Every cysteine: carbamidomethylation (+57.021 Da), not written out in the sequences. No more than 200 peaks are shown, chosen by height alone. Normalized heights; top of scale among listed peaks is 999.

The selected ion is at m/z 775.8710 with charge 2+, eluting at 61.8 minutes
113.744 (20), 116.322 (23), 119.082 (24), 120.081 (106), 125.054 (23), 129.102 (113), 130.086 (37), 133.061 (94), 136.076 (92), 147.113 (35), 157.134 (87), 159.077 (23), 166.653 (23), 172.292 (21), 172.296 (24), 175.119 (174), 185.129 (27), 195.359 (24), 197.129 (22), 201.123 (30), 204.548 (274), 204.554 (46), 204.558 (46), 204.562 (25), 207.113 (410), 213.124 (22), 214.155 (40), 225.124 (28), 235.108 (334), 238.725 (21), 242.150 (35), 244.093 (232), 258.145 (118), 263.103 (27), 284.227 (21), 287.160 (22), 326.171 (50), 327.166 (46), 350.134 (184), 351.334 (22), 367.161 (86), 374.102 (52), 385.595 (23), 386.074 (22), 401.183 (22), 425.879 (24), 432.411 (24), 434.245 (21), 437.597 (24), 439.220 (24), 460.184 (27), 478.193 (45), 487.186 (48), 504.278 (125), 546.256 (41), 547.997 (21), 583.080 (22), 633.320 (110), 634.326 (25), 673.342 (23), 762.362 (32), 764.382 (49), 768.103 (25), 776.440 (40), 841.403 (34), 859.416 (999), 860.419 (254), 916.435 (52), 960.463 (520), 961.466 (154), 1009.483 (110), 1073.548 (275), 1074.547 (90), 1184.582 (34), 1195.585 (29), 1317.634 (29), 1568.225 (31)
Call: SFDQLTPEESIER
P(correct): 99%
Other contenders: n/a
PTMs: none; Elemental formula: C66H103N17O26; Precursor mass error: +0.9 ppm; Cleavages seen: 9 of 12; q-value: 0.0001; Precursor neutral mass: 1549.727 Da
Fragment matches: 175.119 is y1 | 504.278 is y4 | 633.320 is y5 | 762.362 is y6 | 859.416 is y7 | 960.463 is y8 | 1073.548 is y9 | 235.108 is b2 | 350.134 is b3 | 478.193 is b4 | 841.403 is y7-H2O | 1184.582 is y10-NH3 | 460.184 is b4-H2O | 207.113 is a2 | 201.123 is internal-SI | 214.155 is internal-QL-CO | 242.150 is internal-QL | 244.093 is internal-DQ | 263.103 is internal-FD | 120.081 is imm(F) | 634.326 is y5 13C | 860.419 is y7 13C | 961.466 is y8 13C | 1074.547 is y9 13C

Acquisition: The digesting enzyme was trypsin. Note that the instrument was Q Exactive.